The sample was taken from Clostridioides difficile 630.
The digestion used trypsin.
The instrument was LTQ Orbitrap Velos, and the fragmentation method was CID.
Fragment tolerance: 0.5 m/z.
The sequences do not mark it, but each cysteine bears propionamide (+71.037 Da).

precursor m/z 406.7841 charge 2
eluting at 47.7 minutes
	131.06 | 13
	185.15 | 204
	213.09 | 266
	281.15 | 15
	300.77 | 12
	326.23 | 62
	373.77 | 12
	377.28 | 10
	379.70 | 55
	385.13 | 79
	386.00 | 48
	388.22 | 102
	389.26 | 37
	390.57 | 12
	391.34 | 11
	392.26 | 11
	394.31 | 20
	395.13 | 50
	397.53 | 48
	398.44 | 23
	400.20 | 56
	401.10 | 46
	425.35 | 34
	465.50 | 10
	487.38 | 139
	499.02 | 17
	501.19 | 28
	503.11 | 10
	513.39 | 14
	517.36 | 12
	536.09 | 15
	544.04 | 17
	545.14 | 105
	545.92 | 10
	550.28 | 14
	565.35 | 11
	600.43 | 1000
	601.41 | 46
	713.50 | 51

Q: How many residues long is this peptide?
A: Peptide length = 8 residues.

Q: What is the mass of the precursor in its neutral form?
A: Using (m/z − 1.00728) × 2, the mass is 811.554 Da.

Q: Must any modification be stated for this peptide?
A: No reportable modification.

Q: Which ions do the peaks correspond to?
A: 388.22 (y_4+); 487.38 (y_5+); 600.43 (y_6+); 713.50 (y_7+); 213.09 (b_2+); 326.23 (b_3+); 425.35 (b_4+); 185.15 (a_2+); 389.26 (y_4+ iso1); 601.41 (y_6+ iso1)

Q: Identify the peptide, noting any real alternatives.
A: VLLVGLAK
P(correct): 99%

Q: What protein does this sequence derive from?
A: UDP-N-acetylmuramoylalanine--D-glutamate ligase (murD, Q182Y7), residues 8 to 15.